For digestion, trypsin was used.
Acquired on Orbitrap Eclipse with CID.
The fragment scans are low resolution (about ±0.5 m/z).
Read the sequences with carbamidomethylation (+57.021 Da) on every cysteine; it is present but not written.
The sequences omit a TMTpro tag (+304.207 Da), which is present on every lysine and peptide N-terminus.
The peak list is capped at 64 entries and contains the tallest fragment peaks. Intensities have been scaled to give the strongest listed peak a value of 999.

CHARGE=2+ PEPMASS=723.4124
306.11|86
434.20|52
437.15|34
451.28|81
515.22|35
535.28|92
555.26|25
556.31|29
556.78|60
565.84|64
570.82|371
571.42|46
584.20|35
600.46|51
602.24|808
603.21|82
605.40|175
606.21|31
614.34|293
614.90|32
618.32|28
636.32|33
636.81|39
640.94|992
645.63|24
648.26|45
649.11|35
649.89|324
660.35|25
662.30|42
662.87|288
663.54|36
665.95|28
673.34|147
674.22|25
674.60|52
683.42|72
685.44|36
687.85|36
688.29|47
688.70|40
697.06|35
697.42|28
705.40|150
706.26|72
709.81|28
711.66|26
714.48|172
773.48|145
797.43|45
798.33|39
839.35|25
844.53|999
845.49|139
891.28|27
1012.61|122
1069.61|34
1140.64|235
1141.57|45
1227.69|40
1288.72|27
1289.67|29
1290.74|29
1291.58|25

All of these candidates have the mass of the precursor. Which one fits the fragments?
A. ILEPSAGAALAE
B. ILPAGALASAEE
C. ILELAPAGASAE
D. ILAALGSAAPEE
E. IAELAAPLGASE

C: ILELAPAGASAE. Ion types: b and y; matched: 4 for A, 0 for B, 11 for C, 6 for D and 3 for E.

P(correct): 0.99
Fragment matches: 306.11 is y3, 434.20 is y5, 584.20 is y7-18, 602.24 is y7, 603.21 is y7 13C, 660.35 is b3, 673.34 is y8, 674.22 is y8 13C, 714.48 is precursor-18^2, 773.48 is b4, 844.53 is b5, 845.49 is b5 13C, 1012.61 is b7, 1069.61 is b8, 1140.64 is b9, 1141.57 is b9 13C, 1227.69 is b10